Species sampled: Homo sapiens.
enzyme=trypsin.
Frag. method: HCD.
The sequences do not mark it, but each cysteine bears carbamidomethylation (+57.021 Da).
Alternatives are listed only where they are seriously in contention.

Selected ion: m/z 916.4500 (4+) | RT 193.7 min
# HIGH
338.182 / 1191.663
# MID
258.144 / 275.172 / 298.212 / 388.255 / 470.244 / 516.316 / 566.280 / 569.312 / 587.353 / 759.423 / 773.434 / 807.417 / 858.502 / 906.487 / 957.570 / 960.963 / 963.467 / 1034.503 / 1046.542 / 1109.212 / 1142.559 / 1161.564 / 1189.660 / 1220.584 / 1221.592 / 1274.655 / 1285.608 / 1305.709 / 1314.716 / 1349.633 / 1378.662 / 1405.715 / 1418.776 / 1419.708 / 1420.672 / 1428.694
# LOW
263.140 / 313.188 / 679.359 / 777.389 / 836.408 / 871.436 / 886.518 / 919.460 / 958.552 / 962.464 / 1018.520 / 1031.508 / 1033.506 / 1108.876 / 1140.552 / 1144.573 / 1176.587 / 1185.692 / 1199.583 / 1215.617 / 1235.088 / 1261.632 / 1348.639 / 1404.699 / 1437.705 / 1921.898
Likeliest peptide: THVPMLQVWTADKPHPQEEYLDCLWAQIQK via the M+1 peak
Estimated confidence: very likely
Formula: C166H249N43O47S2
Theoretical neutral mass: 3660.7857 Da
Intensity explained: 54%
Source protein: Nuclear cap-binding protein subunit 1 (NCBP1, Q09161)
Protein positions: 209-238
Species: Homo sapiens
Precursor neutral mass: 3661.771 Da (M+1 peak)
Peak annotations:
m/z 338.182: b3
m/z 773.434: y6
m/z 587.353: y5
m/z 1378.662: y22++
m/z 906.487: b8
m/z 807.417: b7
m/z 1109.212: y27+++ isotope
m/z 1046.542: y8
m/z 1161.564: y9
m/z 569.312: internal PMLQV
m/z 1420.672: y11-NH3
m/z 1285.608: y21++
m/z 470.244: internal PMLQ
m/z 1419.708: y11-H2O
m/z 388.255: y3
m/z 516.316: y4
m/z 1274.655: y10
m/z 258.144: y2-NH3
m/z 960.963: y15++
m/z 275.172: y2
m/z 566.280: b5
m/z 1235.088: y20++
m/z 679.359: b6
m/z 871.436: b15++
m/z 1199.583: y19++
m/z 886.518: y7
m/z 1108.876: y27+++
m/z 313.188: internal AQI
m/z 919.460: y22+++
m/z 1437.705: y11
m/z 1176.587: b10-NH3